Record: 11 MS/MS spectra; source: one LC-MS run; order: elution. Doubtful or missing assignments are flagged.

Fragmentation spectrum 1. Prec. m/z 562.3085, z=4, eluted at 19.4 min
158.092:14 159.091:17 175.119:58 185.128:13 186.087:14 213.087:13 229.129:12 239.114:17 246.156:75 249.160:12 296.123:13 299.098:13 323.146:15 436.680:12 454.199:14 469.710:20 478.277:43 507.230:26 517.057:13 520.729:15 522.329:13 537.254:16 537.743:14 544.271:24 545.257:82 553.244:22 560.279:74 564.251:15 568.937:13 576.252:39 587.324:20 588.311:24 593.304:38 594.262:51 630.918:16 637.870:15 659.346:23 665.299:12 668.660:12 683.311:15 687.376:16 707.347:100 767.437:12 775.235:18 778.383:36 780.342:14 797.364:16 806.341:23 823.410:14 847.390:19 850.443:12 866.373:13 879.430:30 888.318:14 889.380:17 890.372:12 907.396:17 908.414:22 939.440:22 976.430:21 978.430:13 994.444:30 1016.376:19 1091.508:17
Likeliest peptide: unassigned
Precursor neutral mass: 2245.205 Da

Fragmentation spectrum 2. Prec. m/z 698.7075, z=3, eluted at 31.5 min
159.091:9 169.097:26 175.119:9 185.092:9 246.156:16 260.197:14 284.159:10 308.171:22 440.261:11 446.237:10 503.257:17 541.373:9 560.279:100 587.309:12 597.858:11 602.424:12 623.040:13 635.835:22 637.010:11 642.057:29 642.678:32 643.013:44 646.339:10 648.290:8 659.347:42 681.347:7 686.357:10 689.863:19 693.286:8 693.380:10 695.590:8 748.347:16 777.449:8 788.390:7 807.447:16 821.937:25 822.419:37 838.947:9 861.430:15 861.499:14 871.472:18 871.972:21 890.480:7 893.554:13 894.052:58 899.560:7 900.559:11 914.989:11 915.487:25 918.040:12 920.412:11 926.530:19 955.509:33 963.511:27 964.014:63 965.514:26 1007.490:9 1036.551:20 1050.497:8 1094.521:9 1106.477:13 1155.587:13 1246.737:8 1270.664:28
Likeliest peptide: PAPSVSALTPHAGTGPVNPPAR [almost certain, 99%]
Precursor mass error: -0.5 ppm
Explained intensity: 34%
Source protein: Vacuolar protein sorting-associated protein 72 homolog (VPS72, Q15906)
Precursor neutral mass: 2093.101 Da
Ions assigned: 643.013 (y_20^3 M+1) | 642.678 (y_20^3) | 1270.664 (y_13) | 963.511 (y_20^2) | 169.097 (b_2) | 965.514 (y_10) | 821.937 (y_17^2) | 635.835 (y_13^2) | 871.972 (y_18^2 M+1) | 1036.551 (y_11) | 871.472 (y_18^2) | 807.447 (y_8) | 246.156 (y_2) | 587.309 (y_12^2) | 914.989 (y_19^2) | 440.261 (y_4) | 686.357 (y_14^2) | 446.237 (y_9-NH3^2) | 284.159 (int(PSV)) | 175.119 (y_1) | 890.480 (y_9-H2O)

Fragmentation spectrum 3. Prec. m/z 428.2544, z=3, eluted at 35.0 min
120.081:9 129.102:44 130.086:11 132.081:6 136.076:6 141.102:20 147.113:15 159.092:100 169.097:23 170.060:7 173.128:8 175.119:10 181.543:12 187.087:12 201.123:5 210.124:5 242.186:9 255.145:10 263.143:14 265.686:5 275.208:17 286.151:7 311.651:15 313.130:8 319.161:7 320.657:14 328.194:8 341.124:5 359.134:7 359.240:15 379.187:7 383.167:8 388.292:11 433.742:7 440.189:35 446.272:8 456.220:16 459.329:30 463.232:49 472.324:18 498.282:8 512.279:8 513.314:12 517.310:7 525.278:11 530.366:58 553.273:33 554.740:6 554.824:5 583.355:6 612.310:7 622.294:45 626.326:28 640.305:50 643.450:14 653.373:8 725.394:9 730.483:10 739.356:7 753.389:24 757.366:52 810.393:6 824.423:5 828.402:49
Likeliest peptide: ERN(-nh3)GLSLAALKK [more likely than not, 75%]
Precursor neutral mass: 1281.741 Da
Ions assigned: 530.366 (y_5) | 640.305 (b_6) | 622.294 (b_6-H2O) | 129.102 (y_1-H2O) | 440.189 (b_4) | 553.273 (b_5) | 459.329 (y_4) | 753.389 (b_7) | 275.208 (y_2) | 311.651 (b_6-H2O^2) | 147.113 (y_1) | 320.657 (b_6^2) | 643.450 (y_6) | 525.278 (a_5) | 388.292 (y_3) | 130.086 (y_1-NH3) | 730.483 (y_7) | 725.394 (a_7) | 383.167 (b_3) | 612.310 (a_6) | 286.151 (b_2) | 265.686 (y_5^2) | 824.423 (b_8)

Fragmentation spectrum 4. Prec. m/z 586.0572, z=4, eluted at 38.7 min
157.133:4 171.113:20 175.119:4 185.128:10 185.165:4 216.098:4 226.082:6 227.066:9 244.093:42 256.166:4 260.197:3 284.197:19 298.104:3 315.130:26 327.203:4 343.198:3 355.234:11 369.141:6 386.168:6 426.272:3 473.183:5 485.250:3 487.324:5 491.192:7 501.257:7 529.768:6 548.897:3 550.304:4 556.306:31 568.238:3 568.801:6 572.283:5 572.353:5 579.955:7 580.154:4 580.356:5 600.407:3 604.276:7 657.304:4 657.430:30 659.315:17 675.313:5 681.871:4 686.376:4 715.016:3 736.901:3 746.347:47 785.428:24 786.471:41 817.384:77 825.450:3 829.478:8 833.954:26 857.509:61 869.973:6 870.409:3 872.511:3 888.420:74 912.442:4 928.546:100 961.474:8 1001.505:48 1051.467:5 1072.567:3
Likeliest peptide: SM(ox)GGAAIAPPTSLVEKDK(cm)ELPR [less likely, 20%]; or SM(ox)GGAAIAPPTSLVEK(cm)DKELPR [less likely, 15%]
Precursor neutral mass: 2340.200 Da
Ions assigned for the first candidate: 556.306 (y_14^3) | 833.954 (y_14^2) | 785.428 (y_13^2) | 491.192 (b_6) | 604.276 (b_7) | 473.183 (b_6-H2O) | 675.313 (b_8) | 657.304 (b_8-H2O) | 686.376 (y_11^2) | 175.119 (y_1) | 736.901 (y_12^2) | 1072.567 (y_8)

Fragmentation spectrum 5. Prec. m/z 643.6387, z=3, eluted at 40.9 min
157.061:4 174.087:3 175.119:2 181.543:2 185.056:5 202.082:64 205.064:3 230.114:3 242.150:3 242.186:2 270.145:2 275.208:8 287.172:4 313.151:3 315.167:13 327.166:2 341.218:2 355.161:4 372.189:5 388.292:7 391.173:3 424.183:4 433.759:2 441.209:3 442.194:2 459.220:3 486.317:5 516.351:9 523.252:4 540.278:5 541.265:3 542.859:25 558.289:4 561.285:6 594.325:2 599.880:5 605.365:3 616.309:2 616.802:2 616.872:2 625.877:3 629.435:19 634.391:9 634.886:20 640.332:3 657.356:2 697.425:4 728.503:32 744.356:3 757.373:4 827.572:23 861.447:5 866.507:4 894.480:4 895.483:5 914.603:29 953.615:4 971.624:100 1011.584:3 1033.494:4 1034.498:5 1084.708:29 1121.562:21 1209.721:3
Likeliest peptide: ADTQTYQPYNK(cm)DWIK [less likely, 30%]
Precursor neutral mass: 1927.894 Da
Ions assigned: 1121.562 (y_8) | 561.285 (y_8^2) | 861.447 (y_6) | 757.373 (y_11^2) | 616.802 (y_9-NH3^2) | 616.309 (y_9-H2O^2) | 242.186 (y_2-H2O)

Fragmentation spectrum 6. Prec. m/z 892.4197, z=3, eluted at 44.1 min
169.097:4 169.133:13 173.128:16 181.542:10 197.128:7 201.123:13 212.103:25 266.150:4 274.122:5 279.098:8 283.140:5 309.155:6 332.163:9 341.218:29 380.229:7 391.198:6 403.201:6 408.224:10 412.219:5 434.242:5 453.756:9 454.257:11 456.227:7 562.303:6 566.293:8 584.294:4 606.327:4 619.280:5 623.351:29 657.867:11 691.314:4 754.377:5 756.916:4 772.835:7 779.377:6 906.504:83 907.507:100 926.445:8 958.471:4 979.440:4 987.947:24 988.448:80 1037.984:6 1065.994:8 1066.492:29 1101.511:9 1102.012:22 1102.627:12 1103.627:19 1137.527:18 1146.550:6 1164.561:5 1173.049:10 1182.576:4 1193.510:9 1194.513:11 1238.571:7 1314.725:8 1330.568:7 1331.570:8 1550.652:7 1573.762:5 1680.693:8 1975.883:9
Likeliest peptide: unknown
Precursor neutral mass: 2674.237 Da

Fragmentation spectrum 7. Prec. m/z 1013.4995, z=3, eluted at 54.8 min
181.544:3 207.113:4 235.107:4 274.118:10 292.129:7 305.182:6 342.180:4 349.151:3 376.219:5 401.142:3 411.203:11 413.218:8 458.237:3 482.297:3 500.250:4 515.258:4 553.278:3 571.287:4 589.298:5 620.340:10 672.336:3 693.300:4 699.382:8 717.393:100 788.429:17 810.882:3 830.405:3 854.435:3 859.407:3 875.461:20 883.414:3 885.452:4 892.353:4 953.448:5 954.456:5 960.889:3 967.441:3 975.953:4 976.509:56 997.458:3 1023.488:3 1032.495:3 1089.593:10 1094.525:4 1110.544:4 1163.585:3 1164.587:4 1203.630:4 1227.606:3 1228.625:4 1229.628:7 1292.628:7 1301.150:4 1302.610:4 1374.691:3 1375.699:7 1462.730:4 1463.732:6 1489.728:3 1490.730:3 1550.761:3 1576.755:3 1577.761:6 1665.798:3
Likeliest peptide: FSGFGSGAGGKPLEGLSN(deam)GNNITSAPPFASAK [more likely than not, 80%]; or FSGFGSGAGGKPLEGLSNGN(deam)NITSAPPFASAK [less likely, 20%]
Source protein: Nuclear pore complex protein Nup50 (NUP50, Q9UKX7)
Precursor neutral mass: 3037.477 Da
Ions assigned for the first candidate: 717.393 (y_7) | 976.509 (y_10) | 875.461 (y_9) | 788.429 (y_8) | 1089.593 (y_11) | 620.340 (y_6) | 274.118 (b_3-H2O) | 413.218 (int(APPF)) | 699.382 (y_7-H2O) | 1292.628 (b_14) | 292.129 (b_3) | 1463.732 (b_16 M+1) | 1577.761 (y_16 M+1) | 305.182 (y_3) | 376.219 (y_4) | 954.456 (b_11 M+1) | 953.448 (b_11) | 571.287 (int(PPFASA)) | 693.300 (b_8-H2O) | 235.107 (b_2) | 500.250 (int(PPFAS)) | 207.113 (a_2) | 1462.730 (b_16) | 1164.587 (y_24^2) | 1203.630 (y_12) | 342.180 (int(PPF)) | 1228.625 (y_26^2) | 1023.488 (b_22-NH3^2) | 1490.730 (y_15 M+1) | 1576.755 (y_16) | 1163.585 (b_13) | 1032.495 (b_12-H2O) | 1489.728 (y_15) | 1374.691 (y_14) | 349.151 (int(SGFG)) | 401.142 (int(N(deam)GNN))

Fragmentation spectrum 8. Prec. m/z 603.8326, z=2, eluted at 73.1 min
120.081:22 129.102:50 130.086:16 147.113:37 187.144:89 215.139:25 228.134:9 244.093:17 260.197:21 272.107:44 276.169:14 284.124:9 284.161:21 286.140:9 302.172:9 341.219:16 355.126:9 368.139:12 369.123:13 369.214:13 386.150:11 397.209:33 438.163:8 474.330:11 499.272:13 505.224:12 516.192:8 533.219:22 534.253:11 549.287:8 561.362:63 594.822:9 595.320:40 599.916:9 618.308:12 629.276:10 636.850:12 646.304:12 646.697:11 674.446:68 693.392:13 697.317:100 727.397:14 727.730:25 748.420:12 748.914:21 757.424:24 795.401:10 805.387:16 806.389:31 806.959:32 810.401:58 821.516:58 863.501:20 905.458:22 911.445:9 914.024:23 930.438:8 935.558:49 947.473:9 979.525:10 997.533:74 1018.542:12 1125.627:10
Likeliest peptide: C(pyrocam)KNFLSTLIK [more likely than not, 75%]
Precursor neutral mass: 1205.651 Da
Ions assigned: 674.446 (y_6) | 561.362 (y_5) | 821.516 (y_7) | 129.102 (y_1-H2O) | 935.558 (y_8) | 272.107 (b_2) | 595.320 (prec-NH3^2) | 147.113 (y_1) | 533.219 (b_4) | 120.081 (imm(F)) | 284.161 (int(LST-H2O)) | 260.197 (y_2) | 130.086 (y_1-NH3) | 369.123 (b_3-NH3) | 646.304 (b_5) | 618.308 (a_5) | 368.139 (b_3-H2O) | 505.224 (a_4) | 386.150 (b_3) | 474.330 (y_4) | 629.276 (b_5-NH3) | 302.172 (int(LST)) | 594.822 (prec-H2O^2) | 947.473 (b_8) | 516.192 (b_4-NH3) | 930.438 (b_8-NH3)

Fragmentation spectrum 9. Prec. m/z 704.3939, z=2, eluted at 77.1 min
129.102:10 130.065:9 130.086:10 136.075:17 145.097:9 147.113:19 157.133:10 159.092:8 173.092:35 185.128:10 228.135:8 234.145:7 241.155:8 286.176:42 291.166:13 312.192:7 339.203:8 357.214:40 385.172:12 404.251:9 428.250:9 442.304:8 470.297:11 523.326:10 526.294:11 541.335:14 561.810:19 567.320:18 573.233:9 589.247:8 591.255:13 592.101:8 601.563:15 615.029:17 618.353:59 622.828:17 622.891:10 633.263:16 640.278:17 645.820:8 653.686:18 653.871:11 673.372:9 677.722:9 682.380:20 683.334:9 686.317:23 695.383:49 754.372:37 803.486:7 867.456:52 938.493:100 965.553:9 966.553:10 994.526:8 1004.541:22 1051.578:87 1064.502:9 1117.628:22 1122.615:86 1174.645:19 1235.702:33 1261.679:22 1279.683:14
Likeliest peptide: TALALAIAQELGSK plus a sodium ion in place of a proton (+21.982 Da), site not determined [highly likely, 90%]
Source protein: RuvB-like 1 (RUVBL1, Q9Y265)
Precursor neutral mass: 1406.773 Da
Ions assigned: 938.493 (y_9) | 1051.578 (y_10) | 1122.615 (y_11) | 618.353 (y_12^2) | 867.456 (y_8) | 286.176 (b_3) | 357.214 (b_4) | 754.372 (y_7) | 173.092 (b_2) | 1235.702 (y_12) | 1004.541 (b_10) | 1117.628 (b_11) | 1261.679 (b_13) | 561.810 (y_11^2) | 1174.645 (b_12) | 147.113 (y_1) | 541.335 (b_6) | 291.166 (y_3) | 470.297 (b_5) | 653.871 (y_13^2) | 526.294 (y_10^2) | 129.102 (y_1-H2O) | 185.128 (int(AL)) | 157.133 (int(AL-CO)) | 130.086 (y_1-NH3) | 523.326 (b_6-H2O) | 404.251 (y_4) | 145.097 (a_2) | 683.334 (y_6) | 339.203 (b_4-H2O) | 442.304 (a_5) | 234.145 (y_2)

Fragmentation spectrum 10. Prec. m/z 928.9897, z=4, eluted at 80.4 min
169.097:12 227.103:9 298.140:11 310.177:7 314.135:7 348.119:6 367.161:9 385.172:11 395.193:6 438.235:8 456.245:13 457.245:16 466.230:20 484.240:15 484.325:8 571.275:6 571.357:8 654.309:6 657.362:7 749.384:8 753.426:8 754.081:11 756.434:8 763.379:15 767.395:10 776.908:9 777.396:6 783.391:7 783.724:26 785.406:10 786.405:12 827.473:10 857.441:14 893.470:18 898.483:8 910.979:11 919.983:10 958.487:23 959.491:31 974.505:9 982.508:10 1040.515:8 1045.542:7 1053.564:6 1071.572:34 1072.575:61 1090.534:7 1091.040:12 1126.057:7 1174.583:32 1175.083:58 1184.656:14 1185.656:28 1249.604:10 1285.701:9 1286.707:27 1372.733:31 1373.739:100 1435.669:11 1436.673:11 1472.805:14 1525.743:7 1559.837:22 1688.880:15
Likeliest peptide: unknown
Precursor neutral mass: 3711.930 Da

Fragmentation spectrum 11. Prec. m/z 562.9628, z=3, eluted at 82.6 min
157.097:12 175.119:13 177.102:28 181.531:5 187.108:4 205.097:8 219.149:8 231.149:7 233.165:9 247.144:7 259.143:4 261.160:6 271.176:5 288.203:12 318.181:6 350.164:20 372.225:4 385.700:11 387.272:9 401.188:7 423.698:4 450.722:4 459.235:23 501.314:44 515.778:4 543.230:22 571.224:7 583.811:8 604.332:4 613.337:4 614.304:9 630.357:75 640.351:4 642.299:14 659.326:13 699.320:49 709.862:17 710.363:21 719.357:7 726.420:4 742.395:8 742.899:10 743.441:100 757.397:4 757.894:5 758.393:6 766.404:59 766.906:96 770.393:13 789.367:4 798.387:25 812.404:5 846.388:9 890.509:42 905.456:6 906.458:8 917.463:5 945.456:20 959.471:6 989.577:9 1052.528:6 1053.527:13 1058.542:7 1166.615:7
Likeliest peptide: GFGFILFK(cm)DAASVEK [about even, 40%]
Precursor neutral mass: 1685.867 Da
Ions assigned: 177.102 (a_2) | 205.097 (b_2) | 719.357 (y_7) | 1052.528 (y_9) | 905.456 (y_8) | 604.332 (y_6)

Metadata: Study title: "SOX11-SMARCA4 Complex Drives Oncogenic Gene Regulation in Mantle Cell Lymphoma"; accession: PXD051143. Sample origin: Homo sapiens. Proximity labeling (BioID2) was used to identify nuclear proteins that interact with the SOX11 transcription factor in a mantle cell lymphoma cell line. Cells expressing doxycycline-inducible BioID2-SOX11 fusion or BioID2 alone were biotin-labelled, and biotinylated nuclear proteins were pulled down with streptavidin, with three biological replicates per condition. Sample details: strain: JVM2; material: nuclear protein extract; genotype: BioID2-SOX11 fusion; treatment: doxycycline 0.1 ug/mL and biotin 50 uM; time: 24 h; extract: streptavidin pull-down of biotinylated proteins. Digestion was done with trypsin. Recorded with HCD fragmentation (instrument: Orbitrap Fusion Lumos).